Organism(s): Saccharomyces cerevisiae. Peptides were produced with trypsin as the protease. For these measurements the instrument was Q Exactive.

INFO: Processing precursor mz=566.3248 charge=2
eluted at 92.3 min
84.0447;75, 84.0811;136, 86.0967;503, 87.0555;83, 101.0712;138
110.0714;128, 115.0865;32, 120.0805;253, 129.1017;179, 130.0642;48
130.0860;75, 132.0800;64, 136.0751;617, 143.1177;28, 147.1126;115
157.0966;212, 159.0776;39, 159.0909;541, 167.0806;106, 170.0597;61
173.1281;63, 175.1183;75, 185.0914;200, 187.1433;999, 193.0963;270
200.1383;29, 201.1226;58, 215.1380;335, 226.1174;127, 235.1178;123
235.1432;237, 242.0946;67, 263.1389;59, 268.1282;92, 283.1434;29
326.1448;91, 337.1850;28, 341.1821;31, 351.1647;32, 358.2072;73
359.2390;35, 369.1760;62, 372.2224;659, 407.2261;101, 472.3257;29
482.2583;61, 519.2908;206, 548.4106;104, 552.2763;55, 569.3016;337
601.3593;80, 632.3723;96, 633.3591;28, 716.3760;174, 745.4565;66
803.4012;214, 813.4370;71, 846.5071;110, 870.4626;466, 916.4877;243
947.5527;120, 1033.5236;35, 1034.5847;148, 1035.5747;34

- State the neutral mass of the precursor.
  Neutral mass = 2 × (m/z − 1.00728) = 1130.635 Da.

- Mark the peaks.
  147.1126: y1, 372.2224: y3, 519.2908: y4, 632.3723: y5, 745.4565: y6, 846.5071: y7, 947.5527: y8, 1034.5847: y9, 185.0914: b2, 129.1017: y1-H2O, 130.0860: y1-NH3, 167.0806: b2-H2O, 268.1282: b3-H2O, 369.1760: b4-H2O, 482.2583: b5-H2O, 157.0966: a2, 84.0447: Imm-Q-NH3, 84.0811: Imm-K-NH3, 86.0967: Imm-L/I, 101.0712: Imm-Q, 120.0805: Imm-F

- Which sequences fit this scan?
  PSTTLLFPQK, confident

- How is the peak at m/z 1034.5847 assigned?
  At m/z 1034.5847: y9, corresponding to the last 9 residues (STTLLFPQK), charge 1+.

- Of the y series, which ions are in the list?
  y1, y3, y4, y5, y6, y7, y8 and y9.